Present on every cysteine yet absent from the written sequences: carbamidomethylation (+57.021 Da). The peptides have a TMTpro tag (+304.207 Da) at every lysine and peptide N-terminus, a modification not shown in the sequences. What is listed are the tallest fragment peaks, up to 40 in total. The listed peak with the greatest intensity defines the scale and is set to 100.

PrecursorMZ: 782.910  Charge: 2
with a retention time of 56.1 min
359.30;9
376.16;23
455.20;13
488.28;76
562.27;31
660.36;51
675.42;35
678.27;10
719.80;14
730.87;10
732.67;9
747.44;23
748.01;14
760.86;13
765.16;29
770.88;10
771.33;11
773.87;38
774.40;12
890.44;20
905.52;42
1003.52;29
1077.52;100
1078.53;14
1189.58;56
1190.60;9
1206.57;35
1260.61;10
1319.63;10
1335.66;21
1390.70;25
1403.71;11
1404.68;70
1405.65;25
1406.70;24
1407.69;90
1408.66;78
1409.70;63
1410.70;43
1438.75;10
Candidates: {"AGEITEGDELAR": 0.99}
Calculated monoisotopic mass: 1563.8065 Da; Share of listed intensity explained: 51%; Backbone bonds with an ion: 8 of 11; From protein: Putative 3-methyladenine DNA glycosylase (KY5_1695c, A0A291Q5F1)
Peak identities: y3 = 359.30, y4 = 488.28, y6 = 660.36, y8 = 890.44, y9 = 1003.52, y11 = 1189.58, b1 = 376.16, b3 = 562.27, b4 = 675.42, b6 = 905.52, b8 = 1077.52, b9 = 1206.57, b10 = 1319.63, b11 = 1390.70, y7-H2O = 771.33, precursor-H2O²⁺ = 773.87, b8+i = 1078.53, y11+i = 1190.60

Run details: Source organism: Streptomyces formicae. Sample conditions: material: whole-cell biomass; medium: SFM agar; time: 5 days growth. Protease: trypsin. Data were collected with CID fragmentation on Orbitrap Eclipse. Fragments were measured at unit resolution, so match them within 0.5 m/z.